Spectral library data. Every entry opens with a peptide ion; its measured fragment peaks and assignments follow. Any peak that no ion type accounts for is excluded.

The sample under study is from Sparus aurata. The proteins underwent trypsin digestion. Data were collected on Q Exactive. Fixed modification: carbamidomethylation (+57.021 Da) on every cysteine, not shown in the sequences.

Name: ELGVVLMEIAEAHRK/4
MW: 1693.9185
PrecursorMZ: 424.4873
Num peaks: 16
129.102 100 y1-H2O
130.086 42 y1-NH3
147.112 66 y1
215.138 63 a2
225.122 20 b2-H2O
356.196 27 y6(2+)
371.227 16 a4
381.211 33 b4-H2O
399.221 20 b4
412.738 19 y7(2+)
468.255 18 y8-H2O(2+)
477.259 27 y8(2+)
511.307 32 y4
542.778 29 y9(2+)
640.349 28 y5
711.384 60 y6
Posterior probability: 0.99

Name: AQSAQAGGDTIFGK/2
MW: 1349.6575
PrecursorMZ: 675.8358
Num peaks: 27
101.071 29 imm(Q)
120.080 9 imm(F)
129.102 27 y1-H2O
130.086 9 y1-NH3
131.081 9 int. SA-CO
147.112 21 y1
159.075 15 int. SA
172.107 10 a2
183.075 52 b2-NH3
186.123 7 y2-H2O
200.102 100 b2
204.133 30 y2
269.123 34 b3-H2O
270.107 9 b3-NH3
287.133 43 b3
340.159 24 b4-H2O
351.200 60 y3
358.169 13 b4
464.284 11 y4
565.331 19 y5
737.379 10 y7
794.399 53 y8
865.436 56 y9
976.468 24 y10-NH3
993.494 16 y10
1064.528 16 y11
1151.561 39 y12
Posterior probability: 0.99